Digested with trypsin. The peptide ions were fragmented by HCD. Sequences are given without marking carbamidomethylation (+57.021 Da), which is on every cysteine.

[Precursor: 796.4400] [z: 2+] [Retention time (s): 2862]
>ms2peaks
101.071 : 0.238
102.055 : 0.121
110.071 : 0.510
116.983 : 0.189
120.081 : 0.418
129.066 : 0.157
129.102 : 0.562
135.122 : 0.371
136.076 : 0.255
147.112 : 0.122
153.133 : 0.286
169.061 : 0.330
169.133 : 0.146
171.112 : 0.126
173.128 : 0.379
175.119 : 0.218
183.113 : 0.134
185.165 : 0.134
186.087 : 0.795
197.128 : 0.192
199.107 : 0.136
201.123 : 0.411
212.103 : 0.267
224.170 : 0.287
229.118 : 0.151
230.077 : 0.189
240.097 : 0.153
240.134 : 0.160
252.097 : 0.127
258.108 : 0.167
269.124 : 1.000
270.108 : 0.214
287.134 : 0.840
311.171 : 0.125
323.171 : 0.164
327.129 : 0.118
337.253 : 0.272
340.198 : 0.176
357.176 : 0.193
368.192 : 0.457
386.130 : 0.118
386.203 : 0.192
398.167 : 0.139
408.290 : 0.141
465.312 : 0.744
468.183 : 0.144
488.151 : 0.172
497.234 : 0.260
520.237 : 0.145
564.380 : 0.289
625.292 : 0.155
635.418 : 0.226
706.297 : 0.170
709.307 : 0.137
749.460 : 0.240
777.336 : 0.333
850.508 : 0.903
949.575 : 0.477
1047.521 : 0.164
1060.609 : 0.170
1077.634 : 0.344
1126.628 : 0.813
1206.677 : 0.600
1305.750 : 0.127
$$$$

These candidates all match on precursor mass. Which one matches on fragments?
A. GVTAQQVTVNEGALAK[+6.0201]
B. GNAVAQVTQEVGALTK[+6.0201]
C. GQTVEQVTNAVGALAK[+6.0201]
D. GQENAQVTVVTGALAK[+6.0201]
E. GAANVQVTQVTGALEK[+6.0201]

C, namely GQTVEQVTNAVGALAK[+6.0201].

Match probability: 0.99
Fragment matches: 153.133 [y1 +K[+6.0201]], 224.170 [y2 +A], 337.253 [y3 +L], 408.290 [y4 +A], 465.312 [y5 +G], 564.380 [y6 +V], 635.418 [y7 +A], 749.460 [y8 +N], 850.508 [y9 +T], 949.575 [y10 +V], 1077.634 [y11 +Q], 1206.677 [y12 +E], 1305.750 [y13 +V], 186.087 [b2 +GQ], 287.134 [b3 +T], 386.203 [b4 +V], 135.122 [y1-H2O], 1060.609 [y11-NH3], 169.061 [b2-NH3], 269.124 [b3-H2O], 270.108 [b3-NH3], 368.192 [b4-H2O], 497.234 [b5-H2O], 625.292 [b6-H2O], 129.066 [int GA], 171.112 [int AV], 173.128 [int TV-CO], 183.113 [int TV-H2O], 201.123 [int TV], 229.118 [int VE], 240.097 [int EQ-H2O], 258.108 [int EQ], 357.176 [int VEQ], 101.071 [imm. Q], 102.055 [imm. E]